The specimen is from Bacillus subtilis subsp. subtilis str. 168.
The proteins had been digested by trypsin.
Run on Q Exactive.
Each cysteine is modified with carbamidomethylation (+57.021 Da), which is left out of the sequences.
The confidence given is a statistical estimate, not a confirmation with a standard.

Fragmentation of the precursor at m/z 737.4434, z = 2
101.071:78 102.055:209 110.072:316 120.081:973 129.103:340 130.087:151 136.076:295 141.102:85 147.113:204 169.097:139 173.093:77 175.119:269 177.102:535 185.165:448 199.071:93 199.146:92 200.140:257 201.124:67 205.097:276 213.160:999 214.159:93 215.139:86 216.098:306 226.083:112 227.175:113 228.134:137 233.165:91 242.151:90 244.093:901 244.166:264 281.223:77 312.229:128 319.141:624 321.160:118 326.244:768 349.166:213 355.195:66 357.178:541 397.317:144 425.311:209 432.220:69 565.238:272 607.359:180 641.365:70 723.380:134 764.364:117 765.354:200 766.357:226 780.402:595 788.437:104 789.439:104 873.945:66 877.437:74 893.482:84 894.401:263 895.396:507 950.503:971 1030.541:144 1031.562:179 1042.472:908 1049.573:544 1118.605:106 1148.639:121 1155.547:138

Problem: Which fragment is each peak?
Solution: 175.119: y1 +R, 723.380: y7, 780.402: y8 +G, 893.482: y9 +I, 950.503: y10 +G, 1049.573: y11 +V, 1148.639: y12 +V, 213.160: b2 +VL, 326.244: b3 +L, 425.311: b4 +V, 1031.562: y11-H2O, 185.165: a2, 397.317: a4, 228.134: internal GIG, 242.151: internal LGA, 312.229: internal LVV, 136.076: Y immonium

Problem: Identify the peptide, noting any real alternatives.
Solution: VLLVVGIGGSYLGAR, 99%

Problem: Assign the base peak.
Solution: Ion: b2. m/z: 213.160. Corresponds to the first 2 residues (VL), charge 1+.

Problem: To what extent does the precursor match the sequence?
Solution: Calculated m/z: 737.4430; error: +0.5 ppm.

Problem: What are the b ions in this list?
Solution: b2, b3 and b4.

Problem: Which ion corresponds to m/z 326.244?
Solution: m/z 326.244 is due to b3, that is, the first 3 residues (VLL), charge 1+.